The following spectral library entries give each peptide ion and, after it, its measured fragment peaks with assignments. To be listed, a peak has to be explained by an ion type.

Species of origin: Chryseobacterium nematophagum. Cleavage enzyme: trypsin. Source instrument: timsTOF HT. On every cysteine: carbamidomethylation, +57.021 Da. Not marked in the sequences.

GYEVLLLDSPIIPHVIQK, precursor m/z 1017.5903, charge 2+
2034.165 (999) parent
721.439 (642) y6
675.374 (314) b6
562.287 (223) b5
788.452 (197) b7
1359.801 (164) y12
903.478 (112) b8
834.517 (99) y7
1246.729 (98) y11
990.505 (95) b9
1585.968 (83) y14
1472.908 (67) y13
1131.690 (62) y10
350.136 (44) b3
449.205 (40) b4
680.400 (29) y12(2+)
275.173 (28) y2
534.293 (28) a5
388.256 (26) y3
736.948 (24) y13(2+)
487.331 (22) y4
How sure: firm, 99%

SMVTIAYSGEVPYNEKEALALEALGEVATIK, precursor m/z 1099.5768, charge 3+
2159.166 (999) y20
2694.394 (964) y25
2765.435 (940) y26
2531.325 (690) y24
2444.291 (677) y23
514.270 (404) b5-H2O
717.414 (323) y7
585.310 (270) b6-H2O
2878.502 (251) y27
603.323 (198) b6
830.507 (196) y8
835.400 (177) b8-H2O
748.365 (165) b7-H2O
1030.574 (161) y10
532.283 (157) b5
1138.540 (144) b11
901.537 (142) y9
1143.667 (138) y11
2258.237 (137) y21
318.149 (128) b3
1031.552 (122) y19(2+)
531.357 (118) y5
1383.706 (97) b26(2+)
2979.529 (95) y28
853.407 (88) b8
766.379 (87) b7
1120.534 (85) b11-H2O
401.184 (74) b4-H2O
419.193 (66) b4
361.250 (63) y3
1214.713 (62) y12
660.397 (61) y6
599.329 (59) y12-NH3(2+)
1077.520 (59) b20(2+)
How sure: firm, 99%